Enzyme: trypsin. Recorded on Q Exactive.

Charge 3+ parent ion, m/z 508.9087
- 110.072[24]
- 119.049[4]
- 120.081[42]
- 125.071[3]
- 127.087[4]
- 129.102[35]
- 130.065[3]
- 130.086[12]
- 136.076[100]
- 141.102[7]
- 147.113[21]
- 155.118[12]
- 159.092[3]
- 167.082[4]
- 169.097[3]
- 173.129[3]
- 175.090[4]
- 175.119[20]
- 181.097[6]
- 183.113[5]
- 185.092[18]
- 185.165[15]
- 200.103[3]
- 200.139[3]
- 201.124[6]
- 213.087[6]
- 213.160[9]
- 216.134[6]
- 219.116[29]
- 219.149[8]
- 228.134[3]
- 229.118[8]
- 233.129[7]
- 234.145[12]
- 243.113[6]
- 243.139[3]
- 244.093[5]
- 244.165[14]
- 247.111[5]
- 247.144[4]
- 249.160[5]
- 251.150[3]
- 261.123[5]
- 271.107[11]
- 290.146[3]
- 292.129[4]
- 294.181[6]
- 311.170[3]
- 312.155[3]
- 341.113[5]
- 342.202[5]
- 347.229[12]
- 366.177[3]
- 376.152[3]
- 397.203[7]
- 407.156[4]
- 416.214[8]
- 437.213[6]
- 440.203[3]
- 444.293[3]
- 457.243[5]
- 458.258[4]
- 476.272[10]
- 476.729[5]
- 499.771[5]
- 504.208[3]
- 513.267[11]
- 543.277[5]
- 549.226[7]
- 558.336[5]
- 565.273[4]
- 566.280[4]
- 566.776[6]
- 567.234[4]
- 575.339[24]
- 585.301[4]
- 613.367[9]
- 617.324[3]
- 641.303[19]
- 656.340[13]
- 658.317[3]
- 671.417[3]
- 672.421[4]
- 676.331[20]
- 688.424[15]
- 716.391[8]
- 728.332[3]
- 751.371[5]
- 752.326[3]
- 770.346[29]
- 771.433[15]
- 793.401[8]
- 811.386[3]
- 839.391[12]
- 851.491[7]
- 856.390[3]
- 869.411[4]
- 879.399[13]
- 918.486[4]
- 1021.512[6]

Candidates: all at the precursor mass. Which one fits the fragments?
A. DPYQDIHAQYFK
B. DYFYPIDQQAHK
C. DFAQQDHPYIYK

Answer: A (DPYQDIHAQYFK).

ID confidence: 0.99
Fragment annotation:
  136.076 immonium Y
  120.081 immonium F
  129.102 y1-18
  110.072 immonium H
  147.113 y1
  185.092 a2
  656.340 y5
  130.086 y1-17
  793.401 y6
  397.203 y6^2
  294.181 y2
  437.213 internal DIHA
  566.776 y9-17^2
  213.087 b2
  1021.512 y8
  457.243 y3
  566.280 y9-18^2
  407.156 internal YQD
  585.301 y4
  376.152 b3
  504.208 b4
  366.177 internal DIH
Apparently also in the isolation window: ALEHSNVVINLVGR (3+, m/z 507.62): y1 175.119, y4 444.293, y5 558.336, y6 671.417, b7 751.371